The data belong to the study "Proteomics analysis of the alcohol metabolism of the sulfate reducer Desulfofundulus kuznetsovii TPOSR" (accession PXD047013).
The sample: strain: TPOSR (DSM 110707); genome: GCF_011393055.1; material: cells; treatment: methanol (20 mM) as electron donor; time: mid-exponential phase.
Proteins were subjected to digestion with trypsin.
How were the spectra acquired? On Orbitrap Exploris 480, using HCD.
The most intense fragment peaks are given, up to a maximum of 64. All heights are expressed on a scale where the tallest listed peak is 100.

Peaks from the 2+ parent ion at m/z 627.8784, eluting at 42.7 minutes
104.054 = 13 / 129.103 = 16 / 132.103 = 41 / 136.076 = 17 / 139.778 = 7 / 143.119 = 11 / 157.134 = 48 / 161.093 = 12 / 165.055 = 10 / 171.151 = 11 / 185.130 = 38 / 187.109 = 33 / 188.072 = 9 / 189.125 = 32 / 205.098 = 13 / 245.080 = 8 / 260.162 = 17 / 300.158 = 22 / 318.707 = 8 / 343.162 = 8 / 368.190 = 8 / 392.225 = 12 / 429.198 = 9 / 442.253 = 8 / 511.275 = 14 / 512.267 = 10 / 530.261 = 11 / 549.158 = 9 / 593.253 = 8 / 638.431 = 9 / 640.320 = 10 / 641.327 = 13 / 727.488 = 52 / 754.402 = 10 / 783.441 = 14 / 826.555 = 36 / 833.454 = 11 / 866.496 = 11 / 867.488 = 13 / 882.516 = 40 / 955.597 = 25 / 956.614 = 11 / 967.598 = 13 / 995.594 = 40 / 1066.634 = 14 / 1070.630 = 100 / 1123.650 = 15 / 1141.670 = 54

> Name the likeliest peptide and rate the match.
IADEVVRVIAGL
Confidence in the match: confident

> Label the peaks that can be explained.
y1: 132.103
a2: 157.134
b2: 185.130
y2: 189.125
internal-DE: 245.080
y3: 260.162
b3: 300.158
b7 2+: 392.225
b4: 429.198
y7: 727.488
b7: 783.441
y8: 826.555
b8: 882.516
y9: 955.597
a9: 967.598
b9: 995.594
b10: 1066.634
y10: 1070.630
b11: 1123.650
y11: 1141.670

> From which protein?
Asp23/Gls24 family envelope stress response protein (GFC01_07430, A0A6N7IR92, Desulfofundulus thermobenzoicus), residues 21 to 32 (shared; other genes: 1).

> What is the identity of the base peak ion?
m/z 1070.630, ion y10, the last 10 residues (DEVVRVIAGL), charge 1+.